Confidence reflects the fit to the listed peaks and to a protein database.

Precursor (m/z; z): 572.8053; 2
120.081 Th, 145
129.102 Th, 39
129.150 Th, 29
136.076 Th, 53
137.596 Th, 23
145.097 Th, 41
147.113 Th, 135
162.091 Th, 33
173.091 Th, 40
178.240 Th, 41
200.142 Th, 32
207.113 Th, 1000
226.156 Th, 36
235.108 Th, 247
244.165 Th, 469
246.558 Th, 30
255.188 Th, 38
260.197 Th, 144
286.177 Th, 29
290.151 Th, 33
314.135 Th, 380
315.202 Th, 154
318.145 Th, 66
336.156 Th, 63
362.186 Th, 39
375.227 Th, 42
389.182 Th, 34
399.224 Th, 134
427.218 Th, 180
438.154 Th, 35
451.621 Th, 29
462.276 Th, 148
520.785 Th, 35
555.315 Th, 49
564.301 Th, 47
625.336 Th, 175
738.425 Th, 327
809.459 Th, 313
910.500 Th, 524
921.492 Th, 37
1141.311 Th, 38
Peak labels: 120.081 (imm(F)) | 129.102 (y1-H2O) | 136.076 (imm(Y)) | 145.097 (int. TA-CO) | 147.113 (y1) | 173.091 (int. TA) | 207.113 (a2) | 226.156 (y2-H2O) | 235.108 (b2) | 244.165 (y2) | 286.177 (int. TAI) | 315.202 (y3) | 318.145 (b3-H2O) | 336.156 (b3) | 389.182 (b4-H2O) | 462.276 (y4) | 520.785 (y9-NH3++) | 564.301 (precursor-NH3++) | 625.336 (y5) | 738.425 (y6) | 809.459 (y7) | 910.500 (y8)
Candidate peptides:
1) SFTAIYFAPK [0.99]
Calculated mass: 1143.5964 Da
Mass error: -0.3 ppm
Share of listed intensity explained: 75%
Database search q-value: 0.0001
Source protein: Acylamino-acid-releasing enzyme (LOC113492196, A0A7E5VAP2)
Organism: Trichoplusia ni
Observed mass: 1143.596 Da
Residues whose order the peaks leave open: S1-F2

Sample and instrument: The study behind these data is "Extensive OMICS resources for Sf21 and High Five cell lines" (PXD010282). Organisms in this study: Spodoptera frugiperda and Trichoplusia ni. Experimental condition: strain: High Five; material: cells; extract: tryptic peptides, high pH reversed-phase prefractionated; method: MaxQuant Andromeda peak list, HCD FTMS. The protease here was trypsin. The software merged each recognised isotope cluster into one peak at charge 1.